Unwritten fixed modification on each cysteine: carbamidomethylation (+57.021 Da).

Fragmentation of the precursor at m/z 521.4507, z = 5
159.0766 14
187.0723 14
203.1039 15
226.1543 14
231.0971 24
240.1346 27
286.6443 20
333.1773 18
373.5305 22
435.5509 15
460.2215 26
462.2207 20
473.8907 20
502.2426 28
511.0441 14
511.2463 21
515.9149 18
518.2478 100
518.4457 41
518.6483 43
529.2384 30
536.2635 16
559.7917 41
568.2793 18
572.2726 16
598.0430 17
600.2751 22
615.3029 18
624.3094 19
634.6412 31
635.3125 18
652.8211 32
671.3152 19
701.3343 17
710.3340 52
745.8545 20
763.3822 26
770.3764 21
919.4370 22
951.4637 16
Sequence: ADRDAAAVKPTENNEEESASKQDK [90%]
Modified residues: none
Formula: C104H171N33O45
Monoisotopic mass: 2602.2107 Da
Backbone bonds with an ion: 6 of 23
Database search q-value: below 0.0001
Protein: Eukaryotic translation initiation factor 5B (Eif5b, Q05D44)
Peaks accounted for: 511.2463 y9 2+, 187.0723 b2, 529.2384 b5, 600.2751 b6, 671.3152 b7, 770.3764 b8, 502.2426 y9-H2O 2+, 159.0766 a2

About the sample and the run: Sample: Mus musculus. Experimental condition: strain: C57; material: sensorimotor cortex homogenate; treatment: alpha-synuclein preformed fibrils; time: 3 months post-injection; extract: phosphopeptide enrichment (PolyMAC). The peptides result from digestion with trypsin. For these measurements the instrument was Orbitrap Fusion Lumos and fragmentation was done by HCD.